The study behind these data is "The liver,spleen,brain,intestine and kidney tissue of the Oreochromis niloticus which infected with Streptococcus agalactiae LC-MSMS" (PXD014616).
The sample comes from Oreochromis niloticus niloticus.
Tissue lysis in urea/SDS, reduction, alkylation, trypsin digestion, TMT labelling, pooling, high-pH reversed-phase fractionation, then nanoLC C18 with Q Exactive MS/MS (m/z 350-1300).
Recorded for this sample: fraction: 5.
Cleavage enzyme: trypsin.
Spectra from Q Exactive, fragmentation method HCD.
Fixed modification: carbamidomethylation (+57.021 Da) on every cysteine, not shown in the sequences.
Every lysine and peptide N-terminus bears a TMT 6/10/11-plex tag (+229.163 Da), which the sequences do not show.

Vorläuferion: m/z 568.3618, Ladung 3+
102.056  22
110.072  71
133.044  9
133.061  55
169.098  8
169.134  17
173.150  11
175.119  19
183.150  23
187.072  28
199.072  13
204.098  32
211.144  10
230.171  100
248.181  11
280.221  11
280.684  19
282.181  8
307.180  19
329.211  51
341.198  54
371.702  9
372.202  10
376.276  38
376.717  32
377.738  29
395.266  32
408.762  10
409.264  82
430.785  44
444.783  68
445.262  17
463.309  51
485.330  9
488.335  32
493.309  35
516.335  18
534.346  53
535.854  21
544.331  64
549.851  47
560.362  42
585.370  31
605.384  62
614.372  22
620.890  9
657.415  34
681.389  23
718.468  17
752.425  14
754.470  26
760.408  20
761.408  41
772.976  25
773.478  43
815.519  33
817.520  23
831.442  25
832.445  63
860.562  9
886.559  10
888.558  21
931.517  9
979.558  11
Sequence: KTEAPLAASK, probability 0.99
PTMs: only the fixed ones
Formula: C68[13C]12H138N15[15N]3O21
Error: +2.2 ppm
Intensity explained: 39%
From protein: Kinectin 1 (KTN1, A0A669EL18)
Location: 180-189
Interpreted peaks: whole tag at 230.17, b3^2+ at 409.26, b4^2+ at 444.78, y4 at 605.38, y3 at 534.35, y2 at 463.31, b6^2+ at 549.85, y1 at 376.28, b5^2+ at 493.31, y6 at 815.52, b7^2+ at 585.37, b3 at 817.52, imm(E) at 102.06, b4 at 888.56, y3-H2O at 516.34, y5 at 718.47, y7 at 886.56, b8^2+ at 620.89, a4 at 860.56, internal APL at 282.18